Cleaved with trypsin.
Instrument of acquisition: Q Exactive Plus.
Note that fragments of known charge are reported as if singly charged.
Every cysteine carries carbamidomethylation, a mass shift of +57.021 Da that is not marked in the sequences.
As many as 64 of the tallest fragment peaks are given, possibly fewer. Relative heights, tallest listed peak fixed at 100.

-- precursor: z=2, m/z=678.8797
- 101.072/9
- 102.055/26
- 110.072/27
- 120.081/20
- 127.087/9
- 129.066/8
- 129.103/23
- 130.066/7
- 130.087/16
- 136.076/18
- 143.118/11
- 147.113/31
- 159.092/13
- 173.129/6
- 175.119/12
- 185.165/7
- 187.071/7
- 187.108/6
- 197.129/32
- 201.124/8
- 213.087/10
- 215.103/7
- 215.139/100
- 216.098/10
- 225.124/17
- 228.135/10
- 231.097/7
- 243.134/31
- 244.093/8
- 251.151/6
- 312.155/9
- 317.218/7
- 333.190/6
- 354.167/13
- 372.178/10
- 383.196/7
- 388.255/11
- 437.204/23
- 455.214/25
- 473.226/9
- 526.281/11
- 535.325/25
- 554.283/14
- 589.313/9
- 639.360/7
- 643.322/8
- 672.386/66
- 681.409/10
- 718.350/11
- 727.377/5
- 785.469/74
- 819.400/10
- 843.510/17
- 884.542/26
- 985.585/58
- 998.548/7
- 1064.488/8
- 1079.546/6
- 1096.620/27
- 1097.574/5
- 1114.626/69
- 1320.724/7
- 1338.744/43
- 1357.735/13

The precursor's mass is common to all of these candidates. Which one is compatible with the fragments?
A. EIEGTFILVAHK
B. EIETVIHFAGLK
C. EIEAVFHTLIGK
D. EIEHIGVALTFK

B fits best. Looking at matched b and y ions, we get 5 for A, 13 for B, 6 for C and 5 for D.

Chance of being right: 99%
Annotation: 147.113: y1, 317.218: y3, 388.255: y4, 535.325: y5, 672.386: y6, 785.469: y7, 884.542: y8, 985.585: y9, 1114.626: y10, 243.134: b2, 372.178: b3, 473.226: b4, 1097.574: b10, 129.103: y1-18, 130.087: y1-17, 1096.620: y10-18, 225.124: b2-18, 354.167: b3-18, 455.214: b4-18, 554.283: b5-18, 1079.546: b10-18, 102.055: a1, 215.139: a2, 101.072: internal-AG-28, 129.066: internal-AG, 173.129: internal-TV-28, 201.124: internal-TV, 213.087: internal-ET-18, 231.097: internal-ET, 251.151: internal-IH, 110.072: imm. H, 120.081: imm. F